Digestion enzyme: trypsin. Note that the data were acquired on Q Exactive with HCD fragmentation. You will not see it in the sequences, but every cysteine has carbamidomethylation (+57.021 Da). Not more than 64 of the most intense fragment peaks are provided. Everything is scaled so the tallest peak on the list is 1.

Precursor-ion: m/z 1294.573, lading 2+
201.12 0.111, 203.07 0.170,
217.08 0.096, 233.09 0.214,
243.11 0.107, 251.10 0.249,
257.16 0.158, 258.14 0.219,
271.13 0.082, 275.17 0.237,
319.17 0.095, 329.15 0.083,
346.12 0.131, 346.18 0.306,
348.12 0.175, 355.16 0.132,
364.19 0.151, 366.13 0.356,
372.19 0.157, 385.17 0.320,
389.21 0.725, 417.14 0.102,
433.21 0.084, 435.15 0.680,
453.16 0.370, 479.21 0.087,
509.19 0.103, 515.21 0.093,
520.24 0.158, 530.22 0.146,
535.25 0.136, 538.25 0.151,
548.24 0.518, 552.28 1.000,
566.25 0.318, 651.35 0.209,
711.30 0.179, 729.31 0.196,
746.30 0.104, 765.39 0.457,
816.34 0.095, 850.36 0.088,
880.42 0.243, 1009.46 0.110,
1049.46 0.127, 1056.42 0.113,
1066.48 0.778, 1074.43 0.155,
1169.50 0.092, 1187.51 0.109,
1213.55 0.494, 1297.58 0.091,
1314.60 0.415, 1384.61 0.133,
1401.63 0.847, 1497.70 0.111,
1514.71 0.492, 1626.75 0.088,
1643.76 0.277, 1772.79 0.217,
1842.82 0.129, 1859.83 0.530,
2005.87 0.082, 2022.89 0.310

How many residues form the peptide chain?
Length: 22 residues.

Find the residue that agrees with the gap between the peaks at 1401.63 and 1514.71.
The spacing of 113.08 matches leucine or isoleucine (L/I), whose residue mass is 113.08.

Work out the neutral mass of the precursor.
Computed: 2587.131 Da. Method: (m/z − 1.00728) × 2.

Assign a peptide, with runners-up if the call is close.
{"SDYSLYSEELSTFGEDNVYNQK": 0.99}

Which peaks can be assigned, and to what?
201.12 = SL internal, 203.07 = b2, 217.08 = SE internal, 233.09 = YS-H2O internal, 243.11 = NQ internal, 251.10 = YS internal, 257.16 = y2-H2O, 258.14 = y2-NH3, 275.17 = y2, 329.15 = DNV internal, 346.12 = SEE internal, 346.18 = YSL-H2O internal, 348.12 = b3-H2O, 364.19 = YSL internal, 366.13 = b3, 372.19 = y3-NH3, 389.21 = y3, 435.15 = b4-H2O, 453.16 = b4, 479.21 = DYSL internal, 509.19 = YSEE internal, 535.25 = y4-NH3, 538.25 = a5, 548.24 = b5-H2O, 552.28 = y4, 566.25 = b5, 651.35 = y5, 711.30 = b6-H2O, 729.31 = b6, 765.39 = y6, 816.34 = b7, 880.42 = y7, 1009.46 = y8, 1049.46 = y9-NH3, 1056.42 = b9-H2O, 1066.48 = y9, 1074.43 = b9, 1169.50 = b10-H2O, 1187.51 = b10, 1213.55 = y10, 1297.58 = y11-NH3, 1314.60 = y11, 1384.61 = y12-NH3, 1401.63 = y12, 1497.70 = y13-NH3, 1514.71 = y13, 1643.76 = y14, 1772.79 = y15, 1859.83 = y16, 2005.87 = y17-NH3, 2022.89 = y17

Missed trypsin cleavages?
It has none.

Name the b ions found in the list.
b2, b3, b4, b5, b6, b7, b9 and b10.

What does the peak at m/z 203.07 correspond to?
That peak, m/z 203.07, is b2: the first 2 residues (SD), charge 1+.

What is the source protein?
Argininosuccinate synthase (argG, A3DBU1, Acetivibrio thermocellus), residues 358 to 379.